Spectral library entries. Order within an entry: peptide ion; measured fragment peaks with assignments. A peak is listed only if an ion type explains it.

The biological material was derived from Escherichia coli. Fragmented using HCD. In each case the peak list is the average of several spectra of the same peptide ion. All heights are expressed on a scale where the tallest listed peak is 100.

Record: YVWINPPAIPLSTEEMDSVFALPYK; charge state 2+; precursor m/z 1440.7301
(2206.106, 69) = y20 13C
(2205.117, 46) = y20
(2108.063, 18) = y19
(1939.980, 16) = y17
(1827.887, 100) = y16 13C
(1826.909, 91) = y16
(1281.611, 13) = y11-18
(1103.069, 79) = y20^2+
(1054.569, 15) = b9
(941.488, 10) = b8
(924.513, 17) = y8
(773.392, 10) = b6
(738.417, 13) = y6
(676.343, 16) = b5
(659.322, 12) = b5-17
(562.306, 18) = b4
(520.313, 12) = y4
(449.219, 68) = b3
(414.214, 29) = int(WIN)
(407.230, 68) = y3
(300.172, 17) = int(WI)
(272.176, 23) = int(WI-28)
(266.150, 20) = int(PPA)
(263.140, 25) = b2
(261.124, 11) = int(PY)
(235.145, 12) = a2
(233.129, 11) = int(PY-28)
(228.135, 13) = int(IN)
(200.140, 10) = int(IN-28)
Match confidence: very strong

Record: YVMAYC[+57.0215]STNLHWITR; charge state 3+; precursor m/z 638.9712
(1127.587, 12) = y9
(939.520, 7) = y7
(712.389, 18) = y5
(575.329, 19) = y4
(276.168, 11) = y2
(263.139, 31) = b2
(235.144, 73) = a2
(235.108, 6) = int(AY)
(203.085, 8) = int(MA)
(175.119, 21) = y1
(175.090, 11) = int(MA-28)
(136.076, 100) = immonium Y
Match confidence: very strong